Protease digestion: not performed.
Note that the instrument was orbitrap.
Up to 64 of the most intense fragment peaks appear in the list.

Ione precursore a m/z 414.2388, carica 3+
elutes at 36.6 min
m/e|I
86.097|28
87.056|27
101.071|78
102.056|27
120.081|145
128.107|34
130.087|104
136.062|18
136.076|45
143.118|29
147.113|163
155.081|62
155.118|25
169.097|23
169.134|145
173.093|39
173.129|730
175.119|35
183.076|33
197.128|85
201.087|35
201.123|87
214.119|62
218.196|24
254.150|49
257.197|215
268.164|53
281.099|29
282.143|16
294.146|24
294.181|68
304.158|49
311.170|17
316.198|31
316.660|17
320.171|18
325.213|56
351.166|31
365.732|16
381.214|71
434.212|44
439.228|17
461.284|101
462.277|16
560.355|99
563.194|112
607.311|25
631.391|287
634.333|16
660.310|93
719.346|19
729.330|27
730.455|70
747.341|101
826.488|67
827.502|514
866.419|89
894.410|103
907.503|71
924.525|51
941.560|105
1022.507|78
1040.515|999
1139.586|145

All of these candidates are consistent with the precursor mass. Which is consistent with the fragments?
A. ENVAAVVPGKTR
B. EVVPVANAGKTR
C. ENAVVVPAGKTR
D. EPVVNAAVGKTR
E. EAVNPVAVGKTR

Answer E: EAVNPVAVGKTR.

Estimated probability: 0.99
Peak identities:
| m/z | ion |
|---|---|
| 175.119 | y1 |
| 461.284 | y4 |
| 560.355 | y5 |
| 631.391 | y6 |
| 316.198 | y6 2+ |
| 730.455 | y7 |
| 365.732 | y7 2+ |
| 827.502 | y8 |
| 941.560 | y9 |
| 201.087 | b2 |
| 924.525 | y9-NH3 |
| 462.277 | y9-H2O 2+ |
| 183.076 | b2-H2O |
| 282.143 | b3-H2O |
| 102.056 | a1 |
| 173.093 | a2 |
| 268.164 | int(PVA) |
| 311.170 | int(VNP) |
| 87.056 | imm(N) |
Likely interfering peptide: TVYRNPESFK [z=3] - y1 147.113, b2 201.123, y2 294.181, y3 381.214, y5 607.311, b5 634.333, y8 1040.515, y9 1139.586